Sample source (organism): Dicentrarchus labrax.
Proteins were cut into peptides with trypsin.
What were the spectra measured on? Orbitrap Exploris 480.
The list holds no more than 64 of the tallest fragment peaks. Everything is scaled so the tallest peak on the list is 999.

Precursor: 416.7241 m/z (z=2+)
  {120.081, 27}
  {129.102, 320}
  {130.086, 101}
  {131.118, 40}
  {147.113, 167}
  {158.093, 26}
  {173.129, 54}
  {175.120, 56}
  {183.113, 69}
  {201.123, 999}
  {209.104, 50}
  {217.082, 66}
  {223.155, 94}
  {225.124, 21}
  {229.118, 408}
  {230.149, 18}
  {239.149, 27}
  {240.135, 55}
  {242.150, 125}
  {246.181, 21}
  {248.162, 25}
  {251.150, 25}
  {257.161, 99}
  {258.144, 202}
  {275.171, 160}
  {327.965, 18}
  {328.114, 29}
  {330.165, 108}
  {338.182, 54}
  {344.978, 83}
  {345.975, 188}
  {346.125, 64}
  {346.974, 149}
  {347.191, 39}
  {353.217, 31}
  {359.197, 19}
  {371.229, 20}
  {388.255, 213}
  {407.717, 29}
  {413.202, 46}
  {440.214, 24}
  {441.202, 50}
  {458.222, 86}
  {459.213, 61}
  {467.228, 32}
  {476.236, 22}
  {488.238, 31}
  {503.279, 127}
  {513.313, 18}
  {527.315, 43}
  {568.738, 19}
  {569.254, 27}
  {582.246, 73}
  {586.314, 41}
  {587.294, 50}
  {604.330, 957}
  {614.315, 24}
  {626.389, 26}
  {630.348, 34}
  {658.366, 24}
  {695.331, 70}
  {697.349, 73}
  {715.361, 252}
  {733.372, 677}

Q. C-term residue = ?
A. Lysine (K)

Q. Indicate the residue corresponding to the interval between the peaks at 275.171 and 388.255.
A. Here the gap is 113.084, a match for leucine or isoleucine (L/I) with its residue mass of 113.084.

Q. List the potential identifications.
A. VETDLQK
Conf.: 0.99

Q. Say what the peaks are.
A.
| m/z | ion |
|---|---|
| 129.102 | y1-H2O |
| 130.086 | y1-NH3 |
| 147.113 | y1 |
| 201.123 | a2 |
| 217.082 | internal-TD |
| 229.118 | b2 |
| 242.150 | internal-LQ |
| 257.161 | y2-H2O |
| 258.144 | y2-NH3 |
| 275.171 | y2 |
| 328.114 | internal-ETD-H2O |
| 330.165 | b3 |
| 346.125 | internal-ETD |
| 371.229 | y3-NH3 |
| 388.255 | y3 |
| 407.717 | precursor-H2O 2+ |
| 458.222 | internal-TDLQ |
| 503.279 | y4 |
| 586.314 | y5-H2O |
| 604.330 | y5 |
| 715.361 | y6-H2O |
| 733.372 | y6 |